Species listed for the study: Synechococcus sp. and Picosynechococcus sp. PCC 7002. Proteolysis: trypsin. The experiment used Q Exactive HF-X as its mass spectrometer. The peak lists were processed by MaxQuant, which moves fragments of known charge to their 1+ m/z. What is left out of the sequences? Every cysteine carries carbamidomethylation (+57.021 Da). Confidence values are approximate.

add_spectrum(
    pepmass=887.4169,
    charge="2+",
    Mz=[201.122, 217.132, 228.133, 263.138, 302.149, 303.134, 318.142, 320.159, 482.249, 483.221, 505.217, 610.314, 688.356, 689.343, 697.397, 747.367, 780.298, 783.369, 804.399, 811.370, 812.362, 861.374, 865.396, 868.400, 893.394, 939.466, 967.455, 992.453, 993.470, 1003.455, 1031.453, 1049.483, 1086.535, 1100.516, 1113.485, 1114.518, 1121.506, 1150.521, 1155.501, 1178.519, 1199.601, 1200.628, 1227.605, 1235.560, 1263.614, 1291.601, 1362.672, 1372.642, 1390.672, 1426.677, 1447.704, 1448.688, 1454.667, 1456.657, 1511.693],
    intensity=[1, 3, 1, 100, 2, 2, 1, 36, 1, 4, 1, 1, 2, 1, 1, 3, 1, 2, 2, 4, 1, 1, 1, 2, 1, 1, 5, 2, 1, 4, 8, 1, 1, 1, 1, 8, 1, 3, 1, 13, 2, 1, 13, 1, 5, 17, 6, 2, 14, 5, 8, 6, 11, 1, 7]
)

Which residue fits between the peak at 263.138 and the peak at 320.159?
The distance between the peaks is 57.021, which fits the residue mass of glycine (G), 57.021.

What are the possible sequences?
GLEVGM(ox)AHGYFLYGPF
Reliability: confident, 98%
Alternative assignments: -

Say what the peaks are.
263.138 = y(2) | 302.149 = y(3)-H2O | 318.142 = int YGP | 320.159 = y(3) | 483.221 = y(4) | 505.217 = int HGYF | 610.314 = b(7)-CH4SO | 804.399 = b(9)-CH4SO | 811.370 = b(8) | 868.400 = b(9) | 967.455 = b(10)-CH4SO | 1003.455 = a(10) | 1031.453 = b(10) | 1100.516 = y(9) | 1150.521 = a(11) | 1178.519 = b(11) | 1227.605 = b(12)-CH4SO | 1263.614 = a(12) | 1291.601 = b(12) | 1390.672 = b(13)-CH4SO | 1426.677 = a(13) | 1454.667 = b(13) | 1511.693 = b(14)

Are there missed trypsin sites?
No site was missed.

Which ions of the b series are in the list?
b8, b9, b10, b11, b12, b13 and b14.